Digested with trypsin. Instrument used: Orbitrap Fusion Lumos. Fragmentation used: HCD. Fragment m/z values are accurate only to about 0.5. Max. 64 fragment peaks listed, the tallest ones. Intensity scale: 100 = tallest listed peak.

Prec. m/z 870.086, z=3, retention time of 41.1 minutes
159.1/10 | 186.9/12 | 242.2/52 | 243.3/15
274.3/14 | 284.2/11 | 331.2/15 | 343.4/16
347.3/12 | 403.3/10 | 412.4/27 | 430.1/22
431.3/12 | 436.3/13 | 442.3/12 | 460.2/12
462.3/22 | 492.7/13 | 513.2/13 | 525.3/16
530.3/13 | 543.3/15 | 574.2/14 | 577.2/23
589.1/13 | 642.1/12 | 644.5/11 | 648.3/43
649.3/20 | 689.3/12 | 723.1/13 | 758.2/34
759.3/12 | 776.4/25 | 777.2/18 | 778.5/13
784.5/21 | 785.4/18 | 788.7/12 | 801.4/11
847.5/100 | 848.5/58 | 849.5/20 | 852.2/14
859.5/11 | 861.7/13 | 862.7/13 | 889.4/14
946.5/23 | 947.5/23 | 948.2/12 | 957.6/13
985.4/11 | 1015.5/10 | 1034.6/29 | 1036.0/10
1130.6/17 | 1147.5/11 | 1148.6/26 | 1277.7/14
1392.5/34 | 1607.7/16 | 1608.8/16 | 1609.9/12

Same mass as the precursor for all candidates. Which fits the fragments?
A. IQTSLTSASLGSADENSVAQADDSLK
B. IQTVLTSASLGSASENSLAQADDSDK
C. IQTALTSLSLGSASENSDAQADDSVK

Answer: A
The number of matched b and y ions is 15 for A, 6 for B and 5 for C.

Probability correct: 99%
Ion assignments:
  347.3 y3+
  462.3 y4+
  577.2 y5+
  648.3 y6+
  776.4 y7+
  847.5 y8+
  946.5 y9+
  1147.5 y11+
  242.2 b2+
  430.1 b4+
  543.3 b5+
  644.5 b6+
  889.4 b9+
  788.7 b16++
  1015.5 y10-H2O+
  1130.6 y11-NH3+
  525.3 b5-H2O+
  784.5 b8-H2O+
  649.3 y6+ 13C
  848.5 y8+ 13C